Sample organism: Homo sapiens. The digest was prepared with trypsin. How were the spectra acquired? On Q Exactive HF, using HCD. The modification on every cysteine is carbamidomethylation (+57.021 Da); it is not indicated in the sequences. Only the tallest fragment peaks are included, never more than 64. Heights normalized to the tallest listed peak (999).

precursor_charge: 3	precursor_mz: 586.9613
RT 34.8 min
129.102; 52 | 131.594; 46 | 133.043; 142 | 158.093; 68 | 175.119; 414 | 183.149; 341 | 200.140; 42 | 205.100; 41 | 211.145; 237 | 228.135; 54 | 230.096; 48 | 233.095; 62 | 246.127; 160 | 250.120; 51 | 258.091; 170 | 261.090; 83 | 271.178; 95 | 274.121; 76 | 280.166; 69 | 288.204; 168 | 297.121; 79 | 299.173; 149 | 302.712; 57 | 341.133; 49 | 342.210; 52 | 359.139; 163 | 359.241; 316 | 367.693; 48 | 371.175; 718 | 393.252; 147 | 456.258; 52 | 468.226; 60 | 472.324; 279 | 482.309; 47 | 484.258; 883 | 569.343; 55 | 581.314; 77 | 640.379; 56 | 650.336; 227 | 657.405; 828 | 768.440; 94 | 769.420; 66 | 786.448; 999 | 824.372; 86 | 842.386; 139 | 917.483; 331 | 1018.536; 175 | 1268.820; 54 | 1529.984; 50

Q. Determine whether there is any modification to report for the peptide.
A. Modifications to report: none.

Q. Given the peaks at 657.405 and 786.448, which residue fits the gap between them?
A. The interval measures 129.043 and matches glutamate (E), residue mass 129.043.

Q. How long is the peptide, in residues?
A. It has 15 residues.

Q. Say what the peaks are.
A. {"133.043": "imm C(cam)", "158.093": "y1-NH3+", "175.119": "y1+", "183.149": "a2+", "200.140": "NL-CO internal", "205.100": "TM-CO internal", "211.145": "b2+", "228.135": "NL internal", "230.096": "PC-CO internal", "233.095": "TM internal", "246.127": "IC-CO internal", "258.091": "PC internal", "261.090": "ME internal", "271.178": "y2-NH3+", "274.121": "IC internal", "288.204": "y2+", "299.173": "ANL internal", "342.210": "y3-NH3+", "359.139": "PCT internal", "359.241": "y3+", "371.175": "b3+", "472.324": "y4+", "484.258": "b4+", "569.343": "y5-NH3+", "581.314": "b5+", "640.379": "y6-NH3+", "657.405": "y6+", "768.440": "y7-H2O+", "769.420": "y7-NH3+", "786.448": "y7+", "842.386": "b7+", "917.483": "y8+", "1018.536": "y9+"}

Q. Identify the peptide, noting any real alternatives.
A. PICLPCTMEANLALR
ID confidence: 99%